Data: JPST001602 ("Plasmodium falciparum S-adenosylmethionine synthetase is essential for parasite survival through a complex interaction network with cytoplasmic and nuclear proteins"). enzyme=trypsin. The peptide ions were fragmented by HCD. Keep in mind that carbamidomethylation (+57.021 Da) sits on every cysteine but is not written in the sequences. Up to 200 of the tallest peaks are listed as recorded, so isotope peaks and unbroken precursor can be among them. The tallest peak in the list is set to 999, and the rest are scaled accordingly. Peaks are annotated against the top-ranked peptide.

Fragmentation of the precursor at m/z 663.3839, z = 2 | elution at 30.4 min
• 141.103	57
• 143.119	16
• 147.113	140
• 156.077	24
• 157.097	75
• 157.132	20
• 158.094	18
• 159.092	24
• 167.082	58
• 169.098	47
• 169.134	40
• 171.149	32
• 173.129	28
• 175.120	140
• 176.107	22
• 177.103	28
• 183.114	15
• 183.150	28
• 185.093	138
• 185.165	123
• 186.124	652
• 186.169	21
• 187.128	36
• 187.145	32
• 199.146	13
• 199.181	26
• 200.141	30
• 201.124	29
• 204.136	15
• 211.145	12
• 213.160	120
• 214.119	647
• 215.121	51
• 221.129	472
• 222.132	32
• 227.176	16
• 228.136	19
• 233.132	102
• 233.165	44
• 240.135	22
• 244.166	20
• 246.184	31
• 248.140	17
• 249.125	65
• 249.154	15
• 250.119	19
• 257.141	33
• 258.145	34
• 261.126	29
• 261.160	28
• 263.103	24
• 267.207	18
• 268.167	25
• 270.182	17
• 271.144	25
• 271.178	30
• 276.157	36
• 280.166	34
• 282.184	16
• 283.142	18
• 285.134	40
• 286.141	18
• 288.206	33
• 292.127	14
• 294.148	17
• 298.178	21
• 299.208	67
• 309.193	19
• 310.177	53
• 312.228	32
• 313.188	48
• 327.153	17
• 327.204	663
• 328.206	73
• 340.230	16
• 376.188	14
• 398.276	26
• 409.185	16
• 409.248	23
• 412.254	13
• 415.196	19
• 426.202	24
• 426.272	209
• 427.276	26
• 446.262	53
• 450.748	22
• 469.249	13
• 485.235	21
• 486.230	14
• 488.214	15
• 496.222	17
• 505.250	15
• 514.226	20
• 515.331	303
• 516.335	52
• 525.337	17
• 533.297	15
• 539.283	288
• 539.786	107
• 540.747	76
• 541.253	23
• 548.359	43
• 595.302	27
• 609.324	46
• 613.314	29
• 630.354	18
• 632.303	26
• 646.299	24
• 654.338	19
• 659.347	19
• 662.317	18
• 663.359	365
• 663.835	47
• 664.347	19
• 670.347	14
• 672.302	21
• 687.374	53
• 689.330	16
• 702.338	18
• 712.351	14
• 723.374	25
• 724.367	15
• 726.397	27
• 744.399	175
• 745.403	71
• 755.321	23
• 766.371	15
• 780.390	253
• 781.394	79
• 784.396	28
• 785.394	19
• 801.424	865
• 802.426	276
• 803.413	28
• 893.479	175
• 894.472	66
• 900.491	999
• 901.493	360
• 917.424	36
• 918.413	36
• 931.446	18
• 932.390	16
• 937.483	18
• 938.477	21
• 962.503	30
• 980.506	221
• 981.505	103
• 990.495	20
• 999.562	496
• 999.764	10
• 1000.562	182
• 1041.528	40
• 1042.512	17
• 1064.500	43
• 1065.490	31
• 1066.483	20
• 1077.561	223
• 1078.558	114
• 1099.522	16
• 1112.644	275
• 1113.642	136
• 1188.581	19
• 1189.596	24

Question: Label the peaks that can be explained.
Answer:
- 175.120: y(1) +R
- 288.206: y(2) +I
- 515.331: y(5) +GGI
- 630.354: y(6) +D
- 687.374: y(7) +G
- 744.399: y(8) +G
- 801.424: y(9) +G
- 900.491: y(10) +V
- 450.748: y(10)^2
- 999.562: y(11) +V
- 1112.644: y(12) +L
- 214.119: b(2) +NV
- 327.204: b(3) +L
- 426.272: b(4) +V
- 525.337: b(5) +V
- 158.094: y(1)-NH3
- 271.178: y(2)-NH3
- 670.347: y(7)-NH3
- 726.397: y(8)-H2O
- 784.396: y(9)-NH3
- 309.193: b(3)-H2O
- 310.177: b(3)-NH3
- 409.248: b(4)-NH3
- 186.124: a(2)
- 299.208: a(3)
- 398.276: a(4)
- 157.097: VG internal
- 171.149: VV-CO internal
- 185.165: VL-CO internal
- 199.146: VV internal
- 199.181: II-CO internal
- 213.160: VL internal
- 227.176: II internal
- 228.136: GGI internal
- 312.228: VLV internal
- 313.188: VVGG internal
- 186.169: VL-CO internal+i
- 187.128: a(2)+i
- 215.121: b(2)+i
- 328.206: b(3)+i
- 427.276: b(4)+i
- 516.335: y(5)+i
- 745.403: y(8)+i
- 785.394: y(9)-NH3+i
- 802.426: y(9)+i
- 901.493: y(10)+i
- 1000.562: y(11)+i
- 1113.642: y(12)+i

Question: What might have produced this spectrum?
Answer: NVLVVGGGDGGIIR [near certain, 99%]

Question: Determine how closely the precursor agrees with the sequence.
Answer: The error is +5.2 ppm relative to the theoretical m/z of 663.3804.

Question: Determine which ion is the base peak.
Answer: The peak at m/z 900.491 comes from y(10), that is, the last 10 residues (VGGGDGGIIR), charge 1+.